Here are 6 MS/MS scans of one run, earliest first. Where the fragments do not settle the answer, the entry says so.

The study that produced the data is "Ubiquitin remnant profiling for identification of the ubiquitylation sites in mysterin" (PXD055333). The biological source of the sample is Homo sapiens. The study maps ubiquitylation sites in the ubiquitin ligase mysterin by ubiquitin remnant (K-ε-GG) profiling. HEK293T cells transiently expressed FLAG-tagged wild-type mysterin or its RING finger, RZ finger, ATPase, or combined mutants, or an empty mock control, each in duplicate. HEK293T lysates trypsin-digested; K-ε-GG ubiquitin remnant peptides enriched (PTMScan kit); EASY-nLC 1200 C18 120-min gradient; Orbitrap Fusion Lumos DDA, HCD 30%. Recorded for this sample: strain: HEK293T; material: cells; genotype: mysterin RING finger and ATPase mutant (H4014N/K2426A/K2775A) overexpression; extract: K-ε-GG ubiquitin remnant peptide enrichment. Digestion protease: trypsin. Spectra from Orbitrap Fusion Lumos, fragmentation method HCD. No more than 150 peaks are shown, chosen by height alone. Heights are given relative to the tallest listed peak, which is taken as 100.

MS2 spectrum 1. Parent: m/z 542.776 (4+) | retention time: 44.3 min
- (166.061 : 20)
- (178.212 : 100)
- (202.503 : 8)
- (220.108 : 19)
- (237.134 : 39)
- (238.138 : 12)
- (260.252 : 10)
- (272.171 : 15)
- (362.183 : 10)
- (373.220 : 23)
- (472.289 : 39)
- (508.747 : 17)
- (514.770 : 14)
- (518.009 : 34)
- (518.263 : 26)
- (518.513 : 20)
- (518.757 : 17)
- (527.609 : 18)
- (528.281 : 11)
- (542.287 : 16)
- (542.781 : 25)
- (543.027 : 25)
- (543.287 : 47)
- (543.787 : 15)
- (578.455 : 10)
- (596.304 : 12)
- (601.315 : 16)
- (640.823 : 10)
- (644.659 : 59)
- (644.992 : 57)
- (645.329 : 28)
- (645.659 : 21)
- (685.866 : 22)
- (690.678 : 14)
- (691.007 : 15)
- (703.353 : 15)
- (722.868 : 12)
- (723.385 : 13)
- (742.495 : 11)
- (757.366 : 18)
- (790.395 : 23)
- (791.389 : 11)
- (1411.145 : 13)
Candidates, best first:
- VHFGFHK[+114.0429]GKPESC[+57.0215]AVTPR, probability 0.60
- VHFGFHKGK[+114.0429]PESC[+57.0215]AVTPR, probability 0.30
Protein: Activating signal cointegrator 1 complex subunit 3 (ASCC3, Q8N3C0)
Marked peaks, assuming the first: 644.659 (y16+++); 644.992 (y16+++ isotope); 237.134 (b2); 472.289 (y4); 518.009 (y17++++); 645.329 (y16+++ 2nd isotope); 518.263 (y17++++ isotope); 542.781 (p++++); 543.027 (p++++ isotope); 790.395 (y7); 373.220 (y3); 645.659 (y16+++ 3rd isotope); 518.513 (y17++++ 2nd isotope); 527.609 (y13+++); 508.747 (y9++); 601.315 (y11++); 272.171 (y2); 703.353 (y6); 238.138 (b2 isotope)

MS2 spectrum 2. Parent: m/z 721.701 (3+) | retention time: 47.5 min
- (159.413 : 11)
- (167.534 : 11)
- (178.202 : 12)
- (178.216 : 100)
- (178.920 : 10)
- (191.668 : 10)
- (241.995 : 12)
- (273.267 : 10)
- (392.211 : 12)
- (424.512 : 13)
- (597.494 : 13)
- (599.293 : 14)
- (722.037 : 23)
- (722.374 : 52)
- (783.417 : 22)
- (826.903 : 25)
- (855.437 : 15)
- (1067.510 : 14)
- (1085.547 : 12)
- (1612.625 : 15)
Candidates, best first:
- LLFHPNC[+57.0215]GQK[+114.0429]AAITHEGR, probability 0.60
Marked peaks: 826.903 (y14++); 783.417 (y7); 1067.510 (b9); 599.293 (y5); 392.211 (y7++)

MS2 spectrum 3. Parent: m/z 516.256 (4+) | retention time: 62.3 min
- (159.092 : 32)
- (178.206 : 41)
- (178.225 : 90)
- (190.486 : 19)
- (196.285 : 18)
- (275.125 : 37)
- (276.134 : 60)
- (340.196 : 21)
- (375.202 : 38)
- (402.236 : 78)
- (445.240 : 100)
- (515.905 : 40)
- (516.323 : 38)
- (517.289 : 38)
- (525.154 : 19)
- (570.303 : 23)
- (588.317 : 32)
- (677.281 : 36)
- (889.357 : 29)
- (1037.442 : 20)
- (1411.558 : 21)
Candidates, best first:
- HHLC[+57.0215]EPDMK[+114.0429]LVWPSAK, probability 0.90
Explained intensity: 32%; Bonds covered: 5 of 15; Protein: MMS19 nucleotide excision repair protein homolog (MMS19, Q96T76)
Marked peaks: 402.236 (y4); 275.125 (b2); 677.281 (b5); 159.092 (imm. W); 588.317 (y5); 889.357 (b7); 570.303 (y5-H2O)

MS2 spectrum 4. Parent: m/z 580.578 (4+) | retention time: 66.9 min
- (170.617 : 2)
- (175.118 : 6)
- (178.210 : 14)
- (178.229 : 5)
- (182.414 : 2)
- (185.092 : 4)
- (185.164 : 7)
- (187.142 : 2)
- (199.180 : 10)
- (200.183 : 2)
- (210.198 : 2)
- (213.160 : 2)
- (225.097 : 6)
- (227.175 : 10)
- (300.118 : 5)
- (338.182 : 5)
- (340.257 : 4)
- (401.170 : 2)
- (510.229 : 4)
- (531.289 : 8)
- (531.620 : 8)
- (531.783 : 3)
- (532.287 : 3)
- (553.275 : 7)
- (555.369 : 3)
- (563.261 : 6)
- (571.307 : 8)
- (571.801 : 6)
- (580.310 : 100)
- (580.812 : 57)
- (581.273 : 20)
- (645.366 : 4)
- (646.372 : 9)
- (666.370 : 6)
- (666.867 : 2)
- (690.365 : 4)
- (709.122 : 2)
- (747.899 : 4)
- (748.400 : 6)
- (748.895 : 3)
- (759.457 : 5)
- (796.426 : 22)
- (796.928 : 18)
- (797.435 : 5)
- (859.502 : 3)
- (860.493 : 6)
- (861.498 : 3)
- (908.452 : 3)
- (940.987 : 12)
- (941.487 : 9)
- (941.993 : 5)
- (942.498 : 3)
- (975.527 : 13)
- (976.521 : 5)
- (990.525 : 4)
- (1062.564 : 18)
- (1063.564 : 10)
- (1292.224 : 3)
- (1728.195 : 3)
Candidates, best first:
- LLIVSTTPYSEKDTK[+114.0429]QILR, probability 0.55
- LLIVSTTPYSEK[+114.0429]DTKQILR, probability 0.30
Protein: RuvB-like 2 (RUVBL2, Q9Y230)
Marked peaks, assuming the first: 796.426 (y12++); 796.928 (y12++ isotope); 940.987 (y15++); 199.180 (a2); 227.175 (b2); 941.487 (y15++ isotope); 531.620 (y12+++ isotope); 531.289 (y12+++); 175.118 (y1); 666.370 (y10++); 748.400 (y11++ isotope); 941.993 (y15++ 2nd isotope); 797.435 (y12++ 2nd isotope); 340.257 (b3); 990.525 (y16++); 747.899 (y11++); 748.895 (y11++ 2nd isotope); 942.498 (y15++ 3rd isotope); 666.867 (y10++ isotope); 200.183 (a2 isotope)

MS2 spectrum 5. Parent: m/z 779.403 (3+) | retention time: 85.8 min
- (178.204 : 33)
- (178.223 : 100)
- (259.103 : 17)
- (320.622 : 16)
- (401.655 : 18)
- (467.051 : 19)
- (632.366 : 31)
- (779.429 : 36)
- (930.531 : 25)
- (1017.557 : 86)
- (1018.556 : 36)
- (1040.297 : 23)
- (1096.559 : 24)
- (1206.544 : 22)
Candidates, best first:
- SGNIK[+114.0429]LC[+57.0215]DFGISGQLVDSIAK, probability 0.90
Explained intensity: 50%; Bonds covered: 6 of 20; Protein: Dual specificity mitogen-activated protein kinase kinase 4 (MAP2K4, P45985)
Marked peaks: 1017.557 (y10); 1018.556 (y10 isotope); 632.366 (y6); 930.531 (y9); 1096.559 (y19++); 1206.544 (b10); 259.103 (b3)

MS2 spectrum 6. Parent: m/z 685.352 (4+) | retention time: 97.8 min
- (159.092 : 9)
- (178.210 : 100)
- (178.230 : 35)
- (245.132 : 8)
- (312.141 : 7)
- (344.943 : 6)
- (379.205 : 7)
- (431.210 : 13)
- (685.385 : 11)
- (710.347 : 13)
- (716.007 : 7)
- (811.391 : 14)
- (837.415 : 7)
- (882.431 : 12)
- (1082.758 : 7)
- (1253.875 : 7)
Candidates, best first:
- LMWIPDTK[+114.0429]GVYPDLLATSGDYLR, probability 0.60
Marked peaks: 811.391 (y7); 710.347 (y6); 431.210 (b3); 882.431 (y8); 159.092 (imm. W); 245.132 (b2)